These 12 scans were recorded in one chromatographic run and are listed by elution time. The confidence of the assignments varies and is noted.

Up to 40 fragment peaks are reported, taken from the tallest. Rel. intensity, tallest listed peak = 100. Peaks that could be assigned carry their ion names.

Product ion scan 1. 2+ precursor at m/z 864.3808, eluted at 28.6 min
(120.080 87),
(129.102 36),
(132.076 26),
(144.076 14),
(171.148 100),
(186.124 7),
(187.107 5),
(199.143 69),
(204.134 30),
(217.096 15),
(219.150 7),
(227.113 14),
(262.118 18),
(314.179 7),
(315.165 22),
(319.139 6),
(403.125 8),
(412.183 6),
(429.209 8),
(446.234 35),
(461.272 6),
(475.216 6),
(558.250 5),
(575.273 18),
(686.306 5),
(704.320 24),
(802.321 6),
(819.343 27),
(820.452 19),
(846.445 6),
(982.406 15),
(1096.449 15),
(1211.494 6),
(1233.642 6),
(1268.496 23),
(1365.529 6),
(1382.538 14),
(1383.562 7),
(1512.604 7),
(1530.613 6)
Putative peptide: no confident match

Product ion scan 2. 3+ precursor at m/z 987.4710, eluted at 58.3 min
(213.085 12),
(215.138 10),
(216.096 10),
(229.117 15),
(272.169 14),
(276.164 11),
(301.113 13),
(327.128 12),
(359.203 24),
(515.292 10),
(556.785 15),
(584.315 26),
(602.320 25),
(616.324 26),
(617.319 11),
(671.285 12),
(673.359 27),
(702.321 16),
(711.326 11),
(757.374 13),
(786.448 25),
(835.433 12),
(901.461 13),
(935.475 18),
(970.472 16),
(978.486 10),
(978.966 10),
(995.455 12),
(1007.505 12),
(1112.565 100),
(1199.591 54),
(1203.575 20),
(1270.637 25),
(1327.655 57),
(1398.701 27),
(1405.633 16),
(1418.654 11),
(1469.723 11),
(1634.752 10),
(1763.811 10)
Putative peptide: unassigned

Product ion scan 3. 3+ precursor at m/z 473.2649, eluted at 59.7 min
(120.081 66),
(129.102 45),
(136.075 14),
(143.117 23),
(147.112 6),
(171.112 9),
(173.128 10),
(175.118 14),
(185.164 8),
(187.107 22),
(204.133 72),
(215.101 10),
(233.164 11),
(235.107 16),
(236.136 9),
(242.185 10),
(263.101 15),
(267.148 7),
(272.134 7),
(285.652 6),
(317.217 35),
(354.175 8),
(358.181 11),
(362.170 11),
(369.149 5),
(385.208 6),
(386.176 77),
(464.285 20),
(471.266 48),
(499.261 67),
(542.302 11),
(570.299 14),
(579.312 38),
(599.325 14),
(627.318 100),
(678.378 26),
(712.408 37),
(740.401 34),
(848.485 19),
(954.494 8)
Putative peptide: unknown

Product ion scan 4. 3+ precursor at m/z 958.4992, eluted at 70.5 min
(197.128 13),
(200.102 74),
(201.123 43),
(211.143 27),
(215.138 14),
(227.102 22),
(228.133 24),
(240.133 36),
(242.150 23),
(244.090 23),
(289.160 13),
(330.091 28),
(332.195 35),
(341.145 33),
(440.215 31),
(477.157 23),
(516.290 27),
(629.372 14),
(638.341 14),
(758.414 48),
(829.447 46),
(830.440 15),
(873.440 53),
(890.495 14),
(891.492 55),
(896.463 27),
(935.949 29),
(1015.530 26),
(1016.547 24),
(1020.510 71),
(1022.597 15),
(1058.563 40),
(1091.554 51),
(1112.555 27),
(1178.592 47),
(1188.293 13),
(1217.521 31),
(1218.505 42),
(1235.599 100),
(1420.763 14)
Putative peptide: no reliable match

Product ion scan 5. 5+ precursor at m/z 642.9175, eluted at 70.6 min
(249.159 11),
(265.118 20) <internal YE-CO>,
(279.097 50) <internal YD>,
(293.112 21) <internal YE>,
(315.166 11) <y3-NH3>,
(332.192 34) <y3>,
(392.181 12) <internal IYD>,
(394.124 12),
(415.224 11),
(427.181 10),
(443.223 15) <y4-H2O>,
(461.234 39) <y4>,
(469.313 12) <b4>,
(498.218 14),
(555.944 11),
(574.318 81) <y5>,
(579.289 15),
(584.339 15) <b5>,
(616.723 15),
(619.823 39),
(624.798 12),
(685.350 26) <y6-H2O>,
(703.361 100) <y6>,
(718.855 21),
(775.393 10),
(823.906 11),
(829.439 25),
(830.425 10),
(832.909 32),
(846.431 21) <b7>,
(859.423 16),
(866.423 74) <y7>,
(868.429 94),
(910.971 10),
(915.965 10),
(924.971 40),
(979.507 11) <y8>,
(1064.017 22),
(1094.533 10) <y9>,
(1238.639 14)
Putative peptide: KLQVDFDKYMSE[Carbamidomethyl]LDAIYDLYELENAK, very weak, 15% / KLQVDFDKYMSELD[Carbamidomethyl]AIYDLYELENAK, very weak, 15% / KLQVDFDKYM[Carbamidomethyl]SELDAIYDLYELENAK, very weak, 5%

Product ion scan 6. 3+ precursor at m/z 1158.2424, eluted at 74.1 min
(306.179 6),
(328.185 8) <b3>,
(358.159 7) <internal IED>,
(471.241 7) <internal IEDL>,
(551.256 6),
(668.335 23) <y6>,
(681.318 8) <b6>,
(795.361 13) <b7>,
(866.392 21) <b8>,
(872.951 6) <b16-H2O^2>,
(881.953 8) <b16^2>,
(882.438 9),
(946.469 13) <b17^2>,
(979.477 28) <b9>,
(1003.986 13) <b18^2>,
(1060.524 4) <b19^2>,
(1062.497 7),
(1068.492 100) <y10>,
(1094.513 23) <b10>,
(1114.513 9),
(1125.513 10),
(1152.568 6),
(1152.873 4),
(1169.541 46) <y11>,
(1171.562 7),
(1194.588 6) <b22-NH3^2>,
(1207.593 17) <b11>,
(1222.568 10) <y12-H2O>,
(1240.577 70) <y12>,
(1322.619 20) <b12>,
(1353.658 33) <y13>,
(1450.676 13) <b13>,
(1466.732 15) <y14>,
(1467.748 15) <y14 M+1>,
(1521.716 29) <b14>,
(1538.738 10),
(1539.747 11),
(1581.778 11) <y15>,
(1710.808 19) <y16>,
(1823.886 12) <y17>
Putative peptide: [Formyl]-TVVTDHNAIDLDQAKIEDLLATPSTDTFSSAR, moderate, 80% / T[Formyl]VVTDHNAIDLDQAKIEDLLATPSTDTFSSAR, very weak, 5%

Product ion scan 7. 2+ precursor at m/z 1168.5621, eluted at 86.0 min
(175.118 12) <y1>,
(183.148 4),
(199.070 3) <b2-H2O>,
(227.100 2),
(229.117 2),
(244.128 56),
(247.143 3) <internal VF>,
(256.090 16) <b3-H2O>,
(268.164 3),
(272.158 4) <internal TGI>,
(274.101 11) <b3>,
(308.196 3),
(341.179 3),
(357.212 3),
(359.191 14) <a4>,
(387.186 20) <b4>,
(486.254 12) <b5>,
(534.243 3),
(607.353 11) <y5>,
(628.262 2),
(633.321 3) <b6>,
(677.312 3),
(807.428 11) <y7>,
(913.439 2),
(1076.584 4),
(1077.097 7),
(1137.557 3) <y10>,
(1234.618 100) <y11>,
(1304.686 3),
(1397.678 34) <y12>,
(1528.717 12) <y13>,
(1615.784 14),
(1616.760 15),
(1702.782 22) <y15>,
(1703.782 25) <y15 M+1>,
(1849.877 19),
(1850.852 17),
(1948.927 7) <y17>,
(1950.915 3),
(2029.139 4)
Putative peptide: DTGIVFSSMYPGC[Carbamidomethyl]IAETALFR via the M+1 peak, very strong, 99%
Formula: C104H159N25O32S2
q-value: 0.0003

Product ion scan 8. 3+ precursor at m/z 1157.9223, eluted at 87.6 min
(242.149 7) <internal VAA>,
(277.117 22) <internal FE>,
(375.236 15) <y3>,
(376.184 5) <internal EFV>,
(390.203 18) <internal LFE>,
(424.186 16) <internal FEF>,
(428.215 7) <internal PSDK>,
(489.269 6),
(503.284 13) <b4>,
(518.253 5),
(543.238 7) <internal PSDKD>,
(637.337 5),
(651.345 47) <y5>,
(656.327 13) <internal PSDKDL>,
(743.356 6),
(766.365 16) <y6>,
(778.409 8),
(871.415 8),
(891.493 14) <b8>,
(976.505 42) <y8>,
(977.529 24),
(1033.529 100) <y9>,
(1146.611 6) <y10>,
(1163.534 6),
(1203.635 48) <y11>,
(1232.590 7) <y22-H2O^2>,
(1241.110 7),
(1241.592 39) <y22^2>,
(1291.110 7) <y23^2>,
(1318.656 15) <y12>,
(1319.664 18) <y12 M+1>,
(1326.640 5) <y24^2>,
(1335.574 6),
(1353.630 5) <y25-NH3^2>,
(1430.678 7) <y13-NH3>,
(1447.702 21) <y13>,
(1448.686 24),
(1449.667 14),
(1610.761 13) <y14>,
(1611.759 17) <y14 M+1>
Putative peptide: ILFEFVAAVPSDKDLSQ[Deamidated]YEDGIGPLDFESLR, moderate, 75% / ILFEFVAAVPSDKDLSQYEDGIGPLDFESLR via the M+1 peak, very weak, 10%

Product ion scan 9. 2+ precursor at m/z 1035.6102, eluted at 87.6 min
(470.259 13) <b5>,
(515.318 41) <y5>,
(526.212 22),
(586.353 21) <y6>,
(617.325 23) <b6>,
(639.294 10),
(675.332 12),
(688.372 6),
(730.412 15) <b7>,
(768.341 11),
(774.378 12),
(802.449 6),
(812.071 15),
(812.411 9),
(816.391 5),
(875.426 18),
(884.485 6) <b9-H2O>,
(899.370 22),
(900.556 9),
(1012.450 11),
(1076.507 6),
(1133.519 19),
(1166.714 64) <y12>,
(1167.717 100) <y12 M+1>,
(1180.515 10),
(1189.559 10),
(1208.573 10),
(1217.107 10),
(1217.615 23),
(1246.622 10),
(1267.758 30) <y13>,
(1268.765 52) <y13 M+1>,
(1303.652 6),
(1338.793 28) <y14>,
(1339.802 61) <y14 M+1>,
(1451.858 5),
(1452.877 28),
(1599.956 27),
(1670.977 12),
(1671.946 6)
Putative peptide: ALDVAFLATPAVSLLAPVATK via the M+2 peak, strong, 90%
Formula: C97H162N22O27
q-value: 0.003

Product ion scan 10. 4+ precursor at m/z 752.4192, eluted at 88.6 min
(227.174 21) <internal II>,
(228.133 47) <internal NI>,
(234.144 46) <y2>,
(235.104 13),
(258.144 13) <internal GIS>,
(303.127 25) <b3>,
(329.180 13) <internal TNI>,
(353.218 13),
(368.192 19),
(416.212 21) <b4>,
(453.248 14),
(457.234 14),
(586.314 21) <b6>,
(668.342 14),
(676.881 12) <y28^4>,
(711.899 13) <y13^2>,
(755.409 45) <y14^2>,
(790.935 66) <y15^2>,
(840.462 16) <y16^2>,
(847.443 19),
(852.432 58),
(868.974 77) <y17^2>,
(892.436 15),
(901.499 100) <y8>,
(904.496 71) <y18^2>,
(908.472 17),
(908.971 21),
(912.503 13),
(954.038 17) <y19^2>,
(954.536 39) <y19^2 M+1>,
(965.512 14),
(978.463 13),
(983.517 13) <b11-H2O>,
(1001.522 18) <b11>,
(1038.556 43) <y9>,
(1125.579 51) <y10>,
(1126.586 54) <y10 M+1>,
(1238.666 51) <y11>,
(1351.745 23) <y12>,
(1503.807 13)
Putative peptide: STNIGISLASGVVAGVASAIISHPAD[Carbamidomethyl]TLLSK, moderate, 65%

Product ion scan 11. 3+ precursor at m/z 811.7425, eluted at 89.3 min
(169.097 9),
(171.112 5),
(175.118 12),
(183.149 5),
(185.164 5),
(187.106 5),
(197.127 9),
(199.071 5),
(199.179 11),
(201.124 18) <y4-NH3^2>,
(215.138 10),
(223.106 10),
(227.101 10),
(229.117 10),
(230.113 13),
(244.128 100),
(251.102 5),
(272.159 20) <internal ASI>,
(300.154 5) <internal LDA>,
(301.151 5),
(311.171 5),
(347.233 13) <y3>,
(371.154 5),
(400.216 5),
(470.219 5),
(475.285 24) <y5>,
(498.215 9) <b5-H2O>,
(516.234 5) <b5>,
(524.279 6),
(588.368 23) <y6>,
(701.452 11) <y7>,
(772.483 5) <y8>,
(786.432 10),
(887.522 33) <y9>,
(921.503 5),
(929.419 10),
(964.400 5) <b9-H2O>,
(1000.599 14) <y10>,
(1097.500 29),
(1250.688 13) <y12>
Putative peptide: EGSEIYSDTTVSYLDAILGASIK via the M+1 peak, strong, 90%
Formula: C107H170N24O40
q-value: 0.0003

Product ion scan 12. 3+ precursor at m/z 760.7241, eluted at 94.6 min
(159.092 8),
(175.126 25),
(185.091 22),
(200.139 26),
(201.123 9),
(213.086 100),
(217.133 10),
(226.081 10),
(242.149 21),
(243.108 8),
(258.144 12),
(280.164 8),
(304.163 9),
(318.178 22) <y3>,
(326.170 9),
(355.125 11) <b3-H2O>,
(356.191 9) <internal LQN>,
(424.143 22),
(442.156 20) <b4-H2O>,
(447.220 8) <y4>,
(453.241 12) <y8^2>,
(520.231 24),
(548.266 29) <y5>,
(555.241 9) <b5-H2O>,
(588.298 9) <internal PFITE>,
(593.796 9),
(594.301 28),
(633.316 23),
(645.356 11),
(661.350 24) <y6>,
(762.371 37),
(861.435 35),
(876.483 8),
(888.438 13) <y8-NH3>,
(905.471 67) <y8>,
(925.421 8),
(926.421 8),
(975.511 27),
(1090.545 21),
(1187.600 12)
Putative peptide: EENSIFSVLQNLPFITENGK via the M+1 peak, strong, 90%
Formula: C102H159N25O34
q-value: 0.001

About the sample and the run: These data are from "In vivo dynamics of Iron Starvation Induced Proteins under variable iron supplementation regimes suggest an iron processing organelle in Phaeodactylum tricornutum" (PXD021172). The sample originates from Phaeodactylum tricornutum. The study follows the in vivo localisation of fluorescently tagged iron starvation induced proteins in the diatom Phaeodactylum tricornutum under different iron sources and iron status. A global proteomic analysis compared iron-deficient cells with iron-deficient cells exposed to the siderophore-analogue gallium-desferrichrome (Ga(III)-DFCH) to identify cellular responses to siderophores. Sample details: material: cells. The digestion used trypsin. Acquisition instrument: Q Exactive Plus.